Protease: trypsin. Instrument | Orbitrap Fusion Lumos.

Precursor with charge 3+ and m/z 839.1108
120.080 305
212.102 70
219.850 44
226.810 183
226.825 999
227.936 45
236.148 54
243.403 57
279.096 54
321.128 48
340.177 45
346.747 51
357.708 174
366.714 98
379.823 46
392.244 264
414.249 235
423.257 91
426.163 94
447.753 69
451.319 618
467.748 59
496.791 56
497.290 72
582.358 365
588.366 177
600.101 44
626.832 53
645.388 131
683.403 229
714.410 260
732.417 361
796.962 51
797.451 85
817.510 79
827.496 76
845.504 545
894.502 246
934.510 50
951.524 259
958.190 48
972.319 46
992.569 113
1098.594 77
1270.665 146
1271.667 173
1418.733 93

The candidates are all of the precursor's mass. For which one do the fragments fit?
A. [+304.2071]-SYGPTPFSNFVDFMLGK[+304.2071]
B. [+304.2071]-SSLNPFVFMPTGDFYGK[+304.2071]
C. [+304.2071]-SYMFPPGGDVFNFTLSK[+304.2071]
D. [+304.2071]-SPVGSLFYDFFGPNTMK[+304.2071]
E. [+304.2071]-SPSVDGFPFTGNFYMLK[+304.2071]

Best fit: D

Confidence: 99%
Identified fragments: y1 at 451.319; b6 at 845.504; y2 at 582.358; b5 at 732.417; immonium F at 120.080; b1 at 392.244; b5-H2O at 714.410; y6 at 951.524; y5 at 894.502; y3 at 683.403; b3 at 588.366; b9 isotope at 1271.667; b9 at 1270.665; b4 at 645.388; b7 at 992.569; int. FYD at 426.163; y4 at 797.451; a6 at 817.510; y7 at 1098.594; b6-H2O at 827.496; int. PN at 212.102; y5²⁺ at 447.753; y6-NH3²⁺ at 467.748; int. YD at 279.096